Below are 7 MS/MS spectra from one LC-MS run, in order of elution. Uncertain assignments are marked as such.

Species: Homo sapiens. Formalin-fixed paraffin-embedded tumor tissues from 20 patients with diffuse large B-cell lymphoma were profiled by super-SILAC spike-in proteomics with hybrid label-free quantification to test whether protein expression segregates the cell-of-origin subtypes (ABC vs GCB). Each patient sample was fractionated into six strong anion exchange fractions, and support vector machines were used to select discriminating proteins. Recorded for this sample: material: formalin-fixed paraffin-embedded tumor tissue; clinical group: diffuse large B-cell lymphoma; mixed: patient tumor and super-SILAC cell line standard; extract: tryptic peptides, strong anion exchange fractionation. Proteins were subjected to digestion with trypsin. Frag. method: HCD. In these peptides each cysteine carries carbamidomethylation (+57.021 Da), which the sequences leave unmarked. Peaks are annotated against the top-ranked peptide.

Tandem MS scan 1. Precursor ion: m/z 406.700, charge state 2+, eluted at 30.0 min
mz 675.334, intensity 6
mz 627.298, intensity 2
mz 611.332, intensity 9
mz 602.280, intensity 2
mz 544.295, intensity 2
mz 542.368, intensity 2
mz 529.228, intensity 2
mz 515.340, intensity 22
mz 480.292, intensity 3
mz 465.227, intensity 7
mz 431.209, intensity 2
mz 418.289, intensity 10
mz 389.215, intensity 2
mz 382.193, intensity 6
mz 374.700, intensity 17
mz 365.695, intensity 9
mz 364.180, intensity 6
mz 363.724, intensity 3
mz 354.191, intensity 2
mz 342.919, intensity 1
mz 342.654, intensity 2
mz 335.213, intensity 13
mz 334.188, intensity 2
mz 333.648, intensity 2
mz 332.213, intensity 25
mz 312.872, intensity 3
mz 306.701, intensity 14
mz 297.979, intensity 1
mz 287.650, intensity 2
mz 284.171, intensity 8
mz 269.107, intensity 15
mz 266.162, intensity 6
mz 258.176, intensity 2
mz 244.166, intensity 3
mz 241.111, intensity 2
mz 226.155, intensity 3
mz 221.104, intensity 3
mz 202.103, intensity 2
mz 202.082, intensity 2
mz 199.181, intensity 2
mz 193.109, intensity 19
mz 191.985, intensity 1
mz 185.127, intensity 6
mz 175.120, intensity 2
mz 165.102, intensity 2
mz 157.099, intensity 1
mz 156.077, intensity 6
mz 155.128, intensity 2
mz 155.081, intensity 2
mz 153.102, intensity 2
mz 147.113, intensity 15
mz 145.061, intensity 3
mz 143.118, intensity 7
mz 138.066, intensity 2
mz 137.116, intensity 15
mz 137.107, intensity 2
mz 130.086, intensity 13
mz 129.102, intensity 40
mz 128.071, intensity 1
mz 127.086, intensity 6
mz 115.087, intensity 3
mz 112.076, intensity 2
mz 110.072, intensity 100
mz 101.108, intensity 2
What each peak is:
y1 147.113
y2 284.171
y3 431.209
y4 544.295
y5 675.334
b2 269.107
b3 382.193
b4 529.228
b5 2+ 333.648
y1-H2O 129.102
y1-NH3 130.086
y2-H2O 266.162
y4-CH4SO 480.292
y5-CH4SO 611.332
b3-H2O 364.180
b4-CH4SO 465.227
a2 241.111
p-CH4SO 2+ 374.700
immonium K 101.108
immonium H 110.072
Call: HMIM[+15.9949]HK
Chance of being right: 0.99
Intensity explained: 55%
Backbone bonds with an ion: 5 of 5
Neutral mass: 811.385 Da

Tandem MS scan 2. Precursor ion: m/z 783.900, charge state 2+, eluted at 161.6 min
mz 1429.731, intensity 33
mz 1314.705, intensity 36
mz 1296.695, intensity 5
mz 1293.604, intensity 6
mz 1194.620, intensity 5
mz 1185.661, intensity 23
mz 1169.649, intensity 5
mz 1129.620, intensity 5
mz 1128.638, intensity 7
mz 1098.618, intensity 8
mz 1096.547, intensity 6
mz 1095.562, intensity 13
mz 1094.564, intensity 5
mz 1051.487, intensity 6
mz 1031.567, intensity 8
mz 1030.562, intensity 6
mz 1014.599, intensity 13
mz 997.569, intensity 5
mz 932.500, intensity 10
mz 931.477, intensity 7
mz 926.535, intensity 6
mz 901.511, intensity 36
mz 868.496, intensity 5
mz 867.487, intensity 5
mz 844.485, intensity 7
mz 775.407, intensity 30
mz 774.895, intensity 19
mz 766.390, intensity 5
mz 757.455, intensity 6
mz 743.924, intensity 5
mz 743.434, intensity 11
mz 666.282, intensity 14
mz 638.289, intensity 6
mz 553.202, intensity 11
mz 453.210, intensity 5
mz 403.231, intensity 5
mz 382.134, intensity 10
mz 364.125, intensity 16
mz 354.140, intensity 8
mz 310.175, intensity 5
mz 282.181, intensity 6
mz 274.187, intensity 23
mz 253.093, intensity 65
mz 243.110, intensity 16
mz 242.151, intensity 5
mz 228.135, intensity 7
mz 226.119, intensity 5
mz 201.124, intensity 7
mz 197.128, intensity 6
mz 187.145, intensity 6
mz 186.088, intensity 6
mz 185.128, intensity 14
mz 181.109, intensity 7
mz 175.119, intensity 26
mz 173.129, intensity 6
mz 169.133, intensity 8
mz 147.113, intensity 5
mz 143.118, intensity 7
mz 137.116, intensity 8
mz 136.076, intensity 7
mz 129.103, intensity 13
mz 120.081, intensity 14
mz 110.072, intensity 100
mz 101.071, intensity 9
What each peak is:
y1 175.119
y2 274.187
y3 403.231
y6 757.455
y7 844.485
y8 901.511
y9 1014.599
y10 1128.638
y11 1185.661
y12 1314.705
y13 1429.731
b2 253.093
b3 382.134
b5 553.202
b6 666.282
b10 1051.487
b12 1293.604
y9-NH3 997.569
y12-H2O 1296.695
b3-H2O 364.125
b9-H2O 2+ 453.210
a3 354.140
a6 638.289
p-H2O 2+ 774.895
SL-CO internal 173.129
SL internal 201.124
NL internal 228.135
LQ internal 242.151
immonium Q 101.071
immonium H 110.072
Call: HDEGNLGSLQLEVR
Chance of being right: 0.99
Intensity explained: 65%
Backbone bonds with an ion: 12 of 13
Neutral mass: 1565.785 Da

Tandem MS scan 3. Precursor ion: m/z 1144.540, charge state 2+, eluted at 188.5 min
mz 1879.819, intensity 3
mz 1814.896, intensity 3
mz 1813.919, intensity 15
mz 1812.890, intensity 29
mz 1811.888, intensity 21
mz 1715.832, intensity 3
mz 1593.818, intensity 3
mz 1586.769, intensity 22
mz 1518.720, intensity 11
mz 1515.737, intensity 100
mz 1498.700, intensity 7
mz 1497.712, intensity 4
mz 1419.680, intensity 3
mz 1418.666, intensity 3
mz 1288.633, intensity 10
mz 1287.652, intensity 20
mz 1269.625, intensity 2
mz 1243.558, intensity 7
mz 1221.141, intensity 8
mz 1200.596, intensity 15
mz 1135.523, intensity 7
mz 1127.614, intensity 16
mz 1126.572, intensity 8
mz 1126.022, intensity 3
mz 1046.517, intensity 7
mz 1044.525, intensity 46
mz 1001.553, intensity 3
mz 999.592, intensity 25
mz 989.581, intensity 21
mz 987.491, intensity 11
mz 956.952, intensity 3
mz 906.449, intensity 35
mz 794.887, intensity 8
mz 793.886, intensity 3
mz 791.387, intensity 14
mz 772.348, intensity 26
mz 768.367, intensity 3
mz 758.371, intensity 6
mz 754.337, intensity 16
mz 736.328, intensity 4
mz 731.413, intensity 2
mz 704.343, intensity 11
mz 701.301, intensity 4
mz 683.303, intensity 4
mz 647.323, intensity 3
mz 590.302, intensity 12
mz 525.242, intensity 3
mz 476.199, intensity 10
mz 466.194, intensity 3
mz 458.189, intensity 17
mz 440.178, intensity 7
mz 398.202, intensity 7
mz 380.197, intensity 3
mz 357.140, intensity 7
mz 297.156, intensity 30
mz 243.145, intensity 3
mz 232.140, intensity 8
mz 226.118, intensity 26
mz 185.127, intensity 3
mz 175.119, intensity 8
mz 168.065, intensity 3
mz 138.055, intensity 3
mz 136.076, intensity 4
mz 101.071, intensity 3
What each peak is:
y1 175.119
y2 232.140
y6 590.302
y7 647.323
y8 704.343
y9 791.387
y11 987.491
y12 1044.525
y14 1200.596
y15 1287.652
y16 1418.666
y17 1515.737
y17 2+ 758.371
y18 1586.769
y18 2+ 793.886
y20 1811.888
y20 2+ 906.449
y21 2+ 956.952
b5 476.199
b7 701.301
b8 772.348
b13 1243.558
y13-NH3 1126.572
y15-H2O 1269.625
y17-H2O 1497.712
y17-NH3 1498.700
b4-H2O 357.140
b5-H2O 458.189
b7-H2O 683.303
b8-H2O 754.337
p-NH3 2+ 1135.523
PQ internal 226.118
PQA internal 297.156
TPQA internal 398.202
immonium Q 101.071
y16 13C 1419.680
y20 13C 1812.890
Call: TGSETPQAPMSGVGPVSGGPGGFGR with an M+1 precursor
Chance of being right: 0.90
Intensity explained: 76%
Backbone bonds with an ion: 15 of 24
Neutral mass: 2287.065 Da (M+1 peak)

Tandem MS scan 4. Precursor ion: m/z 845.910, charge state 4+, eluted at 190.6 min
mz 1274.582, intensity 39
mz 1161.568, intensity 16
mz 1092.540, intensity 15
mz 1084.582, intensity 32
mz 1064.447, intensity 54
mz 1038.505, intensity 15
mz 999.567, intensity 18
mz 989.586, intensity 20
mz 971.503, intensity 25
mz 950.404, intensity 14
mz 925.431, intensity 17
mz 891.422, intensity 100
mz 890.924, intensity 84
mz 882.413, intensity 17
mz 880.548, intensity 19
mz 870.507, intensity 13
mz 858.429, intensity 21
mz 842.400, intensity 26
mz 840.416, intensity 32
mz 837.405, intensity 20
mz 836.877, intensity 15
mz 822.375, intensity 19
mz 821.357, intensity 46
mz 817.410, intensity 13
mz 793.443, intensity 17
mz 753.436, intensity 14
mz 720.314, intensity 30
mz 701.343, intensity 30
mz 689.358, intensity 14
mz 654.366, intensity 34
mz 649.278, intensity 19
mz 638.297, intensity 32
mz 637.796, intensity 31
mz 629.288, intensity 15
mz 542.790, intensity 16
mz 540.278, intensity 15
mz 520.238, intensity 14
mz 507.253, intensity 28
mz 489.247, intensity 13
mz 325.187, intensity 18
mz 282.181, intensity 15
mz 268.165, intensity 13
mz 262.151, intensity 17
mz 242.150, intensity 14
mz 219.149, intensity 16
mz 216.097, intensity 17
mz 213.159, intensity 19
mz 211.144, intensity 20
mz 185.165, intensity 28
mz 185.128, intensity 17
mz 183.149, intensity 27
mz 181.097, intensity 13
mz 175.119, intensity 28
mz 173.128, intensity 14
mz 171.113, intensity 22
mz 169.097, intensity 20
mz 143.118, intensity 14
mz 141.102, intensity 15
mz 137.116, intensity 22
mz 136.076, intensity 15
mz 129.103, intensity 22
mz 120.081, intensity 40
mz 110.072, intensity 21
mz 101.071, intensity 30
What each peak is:
y1 175.119
y2 262.151
y4 520.238
y5 649.278
y6 720.314
y7 821.357
y8 950.404
y9 1064.447
y11 1274.582
y11 2+ 637.796
y15 2+ 842.400
y16 2+ 890.924
b2 169.097
b3 268.165
b9 858.429
b10 971.503
y11-NH3 2+ 629.288
y16-NH3 2+ 882.413
b9-H2O 840.416
a2 141.102
PLN internal 325.187
PPPSQ internal 507.253
immonium Q 101.071
y11 2+ 13C 638.297
y16 2+ 13C 891.422
Call: APVSSTESVIQSNTPTPPPSQPLNETAEEESR with an M+1 precursor
Chance of being right: 0.90
Intensity explained: 51%
Backbone bonds with an ion: 15 of 31
Neutral mass: 3379.611 Da (M+1 peak)

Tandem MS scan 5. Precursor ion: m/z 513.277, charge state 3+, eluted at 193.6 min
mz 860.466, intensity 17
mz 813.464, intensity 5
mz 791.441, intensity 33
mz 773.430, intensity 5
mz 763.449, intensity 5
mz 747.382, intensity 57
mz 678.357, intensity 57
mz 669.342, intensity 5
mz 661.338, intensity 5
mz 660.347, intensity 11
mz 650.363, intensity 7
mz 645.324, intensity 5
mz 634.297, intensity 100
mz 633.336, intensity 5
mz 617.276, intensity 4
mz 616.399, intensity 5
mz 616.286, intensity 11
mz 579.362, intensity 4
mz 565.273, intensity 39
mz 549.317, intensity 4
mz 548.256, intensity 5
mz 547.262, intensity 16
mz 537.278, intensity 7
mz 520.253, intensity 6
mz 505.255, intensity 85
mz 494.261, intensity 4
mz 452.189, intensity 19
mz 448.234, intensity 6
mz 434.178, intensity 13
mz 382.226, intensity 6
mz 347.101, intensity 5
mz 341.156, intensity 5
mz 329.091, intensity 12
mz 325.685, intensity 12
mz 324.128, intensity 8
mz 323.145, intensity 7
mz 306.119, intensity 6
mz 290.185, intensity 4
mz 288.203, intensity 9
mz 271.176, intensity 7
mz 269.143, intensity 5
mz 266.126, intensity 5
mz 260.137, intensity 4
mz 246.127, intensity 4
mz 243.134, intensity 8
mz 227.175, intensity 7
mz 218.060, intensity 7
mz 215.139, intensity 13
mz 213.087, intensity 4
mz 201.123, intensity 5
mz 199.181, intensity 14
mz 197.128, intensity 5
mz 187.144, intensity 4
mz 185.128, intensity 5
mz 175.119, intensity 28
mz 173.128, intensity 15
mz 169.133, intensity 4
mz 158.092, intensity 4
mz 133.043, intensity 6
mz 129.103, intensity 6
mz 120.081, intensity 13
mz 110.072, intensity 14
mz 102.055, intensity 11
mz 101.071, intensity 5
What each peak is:
y1 175.119
y2 288.203
y3 448.234
y4 505.255
y5 634.297
y6 747.382
y7 860.466
b3 324.128
b4 452.189
b5 565.273
b6 678.357
b7 791.441
y1-NH3 158.092
y2-NH3 271.176
y5-H2O 616.286
y5-NH3 617.276
b3-H2O 306.119
b4-H2O 434.178
b5-H2O 547.262
b6-H2O 660.347
b7-H2O 773.430
a1 102.055
a5 537.278
a6 650.363
a7 763.449
LL-CO internal 199.181
LE-CO internal 215.139
GC internal 218.060
LL internal 227.175
LE internal 243.134
HQ internal 266.126
GHQ internal 323.145
EGC-H2O internal 329.091
EGC internal 347.101
immonium Q 101.071
immonium H 110.072
immonium C(cam) 133.043
Call: EGHQLLLLEGCIR
Chance of being right: 0.99
Intensity explained: 81%
Backbone bonds with an ion: 10 of 12
Neutral mass: 1536.809 Da

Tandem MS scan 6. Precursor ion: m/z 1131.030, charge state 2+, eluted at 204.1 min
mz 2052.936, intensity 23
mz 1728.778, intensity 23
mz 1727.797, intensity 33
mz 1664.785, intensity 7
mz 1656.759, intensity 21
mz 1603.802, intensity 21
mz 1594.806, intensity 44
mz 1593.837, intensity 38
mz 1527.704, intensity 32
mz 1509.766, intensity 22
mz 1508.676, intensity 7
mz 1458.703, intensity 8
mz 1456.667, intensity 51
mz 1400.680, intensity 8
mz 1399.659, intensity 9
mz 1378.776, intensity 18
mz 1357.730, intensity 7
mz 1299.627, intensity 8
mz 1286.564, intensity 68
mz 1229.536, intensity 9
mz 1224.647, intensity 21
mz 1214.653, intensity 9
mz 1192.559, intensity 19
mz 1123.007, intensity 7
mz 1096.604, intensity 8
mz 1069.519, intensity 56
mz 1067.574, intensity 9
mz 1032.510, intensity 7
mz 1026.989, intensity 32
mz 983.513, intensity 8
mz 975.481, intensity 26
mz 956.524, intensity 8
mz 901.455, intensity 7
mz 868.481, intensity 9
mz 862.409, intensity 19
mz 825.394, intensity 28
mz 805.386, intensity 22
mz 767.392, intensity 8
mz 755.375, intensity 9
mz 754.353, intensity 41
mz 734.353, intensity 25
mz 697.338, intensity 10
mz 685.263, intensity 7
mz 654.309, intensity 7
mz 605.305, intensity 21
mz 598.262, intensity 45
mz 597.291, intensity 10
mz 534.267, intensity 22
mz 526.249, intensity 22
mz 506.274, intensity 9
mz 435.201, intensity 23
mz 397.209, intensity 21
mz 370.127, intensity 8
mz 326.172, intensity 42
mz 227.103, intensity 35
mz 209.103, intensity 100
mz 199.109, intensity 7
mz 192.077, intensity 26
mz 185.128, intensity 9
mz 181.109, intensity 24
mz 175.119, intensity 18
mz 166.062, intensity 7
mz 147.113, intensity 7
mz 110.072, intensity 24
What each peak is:
y1 147.113
y5 598.262
y6 697.338
y7 754.353
y8 825.394
y10 1069.519
y11 1229.536
y12 1286.564
y13 1399.659
y14 1456.667
y15 1527.704
y16 1656.759
y17 1727.797
y20 2052.936
y20 2+ 1026.989
b2 209.103
b4 435.201
b5 534.267
b6 605.305
b7 734.353
b8 805.386
b9 862.409
b10 975.481
b11 1032.510
b12 1192.559
a2 181.109
a5 506.274
PE-CO internal 199.109
PE internal 227.103
PEV internal 326.172
PEVA internal 397.209
PEVAE internal 526.249
PEVAEA internal 597.291
immonium H 110.072
Call: AHPEVAEAGIGCPFAGVGCSFK
Chance of being right: 0.99
Intensity explained: 71%
Backbone bonds with an ion: 15 of 21
Neutral mass: 2260.045 Da

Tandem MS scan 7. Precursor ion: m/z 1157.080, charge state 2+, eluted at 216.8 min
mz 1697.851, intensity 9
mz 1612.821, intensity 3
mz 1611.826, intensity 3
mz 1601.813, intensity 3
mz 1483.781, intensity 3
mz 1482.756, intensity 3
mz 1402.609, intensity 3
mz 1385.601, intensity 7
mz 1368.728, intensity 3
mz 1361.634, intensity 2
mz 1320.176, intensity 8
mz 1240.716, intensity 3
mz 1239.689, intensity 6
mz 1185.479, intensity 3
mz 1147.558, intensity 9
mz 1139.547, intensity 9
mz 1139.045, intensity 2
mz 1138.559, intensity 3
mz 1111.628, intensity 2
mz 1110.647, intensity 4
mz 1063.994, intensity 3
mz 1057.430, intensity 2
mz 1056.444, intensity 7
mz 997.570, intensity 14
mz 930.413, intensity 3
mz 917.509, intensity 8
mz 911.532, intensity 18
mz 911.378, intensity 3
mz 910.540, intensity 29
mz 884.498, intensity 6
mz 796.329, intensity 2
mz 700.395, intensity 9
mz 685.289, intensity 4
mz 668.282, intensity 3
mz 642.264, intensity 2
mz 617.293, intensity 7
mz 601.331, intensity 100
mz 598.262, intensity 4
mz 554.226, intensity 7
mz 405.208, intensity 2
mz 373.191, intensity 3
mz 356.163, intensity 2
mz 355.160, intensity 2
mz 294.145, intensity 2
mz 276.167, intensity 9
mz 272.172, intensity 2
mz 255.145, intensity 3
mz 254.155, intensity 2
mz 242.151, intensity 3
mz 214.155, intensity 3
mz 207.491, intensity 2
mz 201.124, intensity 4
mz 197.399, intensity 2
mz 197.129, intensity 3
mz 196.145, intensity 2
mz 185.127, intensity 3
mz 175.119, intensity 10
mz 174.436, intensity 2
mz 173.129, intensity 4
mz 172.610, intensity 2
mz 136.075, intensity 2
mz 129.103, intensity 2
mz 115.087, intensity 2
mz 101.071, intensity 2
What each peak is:
y1 175.119
y2 276.167
y3 405.208
y5 601.331
y6 700.395
y8 910.540
y9 997.570
y10 1110.647
y11 1239.689
y12 1368.728
y13 1482.756
y15 1697.851
b2 242.151
b3 373.191
b12 1402.609
b3-NH3 356.163
b5-NH3 598.262
b6-NH3 685.289
b9-NH3 1056.444
b10-NH3 1185.479
b12-NH3 1385.601
a1 101.071
a2 214.155
p-H2O 2+ 1147.558
LS-CO internal 173.129
VP internal 197.129
LS internal 201.124
Call: QLMNQSQNEELSPLVPVETR with an M+1 precursor
Chance of being right: 0.70
Next best: QLMNQSQ[+0.9840]NEELSPLVPVETR (confidence 0.05)
Neutral mass: 2312.145 Da (M+1 peak)